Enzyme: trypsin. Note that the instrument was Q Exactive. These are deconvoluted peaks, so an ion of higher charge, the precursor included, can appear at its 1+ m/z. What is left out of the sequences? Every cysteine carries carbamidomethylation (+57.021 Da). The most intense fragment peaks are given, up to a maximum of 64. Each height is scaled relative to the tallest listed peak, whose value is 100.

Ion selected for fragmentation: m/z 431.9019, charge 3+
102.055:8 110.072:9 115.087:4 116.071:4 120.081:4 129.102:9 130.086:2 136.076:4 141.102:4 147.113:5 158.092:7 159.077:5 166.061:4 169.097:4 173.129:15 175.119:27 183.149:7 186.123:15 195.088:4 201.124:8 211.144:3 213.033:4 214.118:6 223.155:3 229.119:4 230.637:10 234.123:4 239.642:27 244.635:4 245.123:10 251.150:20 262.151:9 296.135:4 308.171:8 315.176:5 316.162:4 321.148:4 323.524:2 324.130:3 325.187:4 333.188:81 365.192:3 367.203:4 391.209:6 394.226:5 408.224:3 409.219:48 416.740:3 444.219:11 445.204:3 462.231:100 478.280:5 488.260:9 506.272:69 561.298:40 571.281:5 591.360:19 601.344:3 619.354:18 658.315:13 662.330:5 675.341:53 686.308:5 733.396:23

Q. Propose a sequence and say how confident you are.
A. LHGTPINVEASR
Estimated probability: 0.99

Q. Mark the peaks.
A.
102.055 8 E immonium
110.072 9 H immonium
115.087 4 unassigned
116.071 4 unassigned
120.081 4 unassigned
129.102 9 unassigned
130.086 2 unassigned
136.076 4 unassigned
141.102 4 unassigned
147.113 5 unassigned
158.092 7 y1-NH3
159.077 5 internal GT
166.061 4 unassigned
169.097 4 unassigned
173.129 15 unassigned
175.119 27 y1
183.149 7 internal PI-CO
186.123 15 internal NV-CO
195.088 4 internal HG
201.124 8 internal VE-CO
211.144 3 internal PI
213.033 4 unassigned
214.118 6 internal NV
223.155 3 a2
229.119 4 internal VE
230.637 10 unassigned
234.123 4 unassigned
239.642 27 unassigned
244.635 4 b5-H2O++
245.123 10 y2-NH3
251.150 20 b2
262.151 9 y2
296.135 4 internal HGT
308.171 8 b3
315.176 5 y3-H2O
316.162 4 y3-NH3
321.148 4 unassigned
323.524 2 unassigned
324.130 3 unassigned
325.187 4 internal PIN
333.188 81 y3
365.192 3 unassigned
367.203 4 b7++
391.209 6 b4-H2O
394.226 5 unassigned
408.224 3 b8-NH3++
409.219 48 b4
416.740 3 b8++
444.219 11 y4-H2O
445.204 3 y4-NH3
462.231 100 y4
478.280 5 a5
488.260 9 b5-H2O
506.272 69 b5
561.298 40 y5
571.281 5 unassigned
591.360 19 a6
601.344 3 b6-H2O
619.354 18 b6
658.315 13 y6-NH3
662.330 5 unassigned
675.341 53 y6
686.308 5 unassigned
733.396 23 b7

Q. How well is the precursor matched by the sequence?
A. Theoretical m/z 431.9018; mass error +0.1 ppm.

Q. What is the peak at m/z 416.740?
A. Assignment for m/z 416.740: b8++, i.e. the first 8 residues (LHGTPINV), charge 2+.

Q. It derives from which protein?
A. RNA-binding motif protein 4.3 (rbm4.3, Q6NXC1), residues 60 to 71.